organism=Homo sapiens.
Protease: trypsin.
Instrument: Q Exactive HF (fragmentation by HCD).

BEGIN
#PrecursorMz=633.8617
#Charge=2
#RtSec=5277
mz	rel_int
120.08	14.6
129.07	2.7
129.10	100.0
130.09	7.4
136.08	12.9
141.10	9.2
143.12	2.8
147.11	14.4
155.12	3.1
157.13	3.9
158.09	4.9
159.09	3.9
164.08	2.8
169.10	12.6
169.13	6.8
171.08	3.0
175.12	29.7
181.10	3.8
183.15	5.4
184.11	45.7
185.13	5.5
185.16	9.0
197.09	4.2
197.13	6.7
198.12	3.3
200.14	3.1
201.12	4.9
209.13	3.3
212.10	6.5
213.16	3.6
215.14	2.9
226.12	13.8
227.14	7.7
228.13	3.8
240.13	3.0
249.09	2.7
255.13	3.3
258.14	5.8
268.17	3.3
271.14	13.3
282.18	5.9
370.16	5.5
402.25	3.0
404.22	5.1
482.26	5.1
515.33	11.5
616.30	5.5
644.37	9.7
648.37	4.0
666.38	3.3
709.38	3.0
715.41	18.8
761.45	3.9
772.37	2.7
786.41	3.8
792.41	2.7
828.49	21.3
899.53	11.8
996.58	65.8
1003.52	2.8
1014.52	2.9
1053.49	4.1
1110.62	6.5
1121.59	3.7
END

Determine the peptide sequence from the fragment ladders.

The precursor ion (m/z 633.8617, charge 2+) has a neutral mass of 1265.709 Da.

y series read C-terminus first; origin at water plus a proton (19.018):
y1 175.12: +156.10 = R
y3 402.25: +227.13 = tentatively A + R, or L/I + N, or Q + V, order unknown
y4 515.33: +113.08 = L/I
y5 644.37: +129.04 = E
y6 715.41: +71.04 = A
y7 828.49: +113.08 = L/I
y8 899.53: +71.04 = A
y9 996.58: +97.05 = P
y10 1110.62: +114.04 = N
Going from the last y ion to the whole peptide (MH+): 156.10 = V with the terminal +57.02

From these steps alone: [Carbamidomethyl]-VNPALAEL<227.13>R. L is written for L/I.

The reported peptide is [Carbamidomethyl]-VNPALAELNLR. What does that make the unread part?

NL weighs 227.127, for the gap of 227.13.
Its calculated mass is 1265.709 Da, and the precursor gives 1265.709.

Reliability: probable
Explained peaks: 175.12: y1; 402.25: y3; 515.33: y4; 644.37: y5; 715.41: y6; 828.49: y7; 899.53: y8; 996.58: y9; 1110.62: y10; 271.14: b2; 158.09: y1-17; 129.10: a1; 141.10: internal PA-28; 157.13: internal AL-28; 169.10: internal PA; 184.11: internal NP-28; 185.13: internal AL; 200.14: internal LN-28; 212.10: internal NP; 228.13: internal LN; 282.18: internal PAL; 482.26: internal PALAE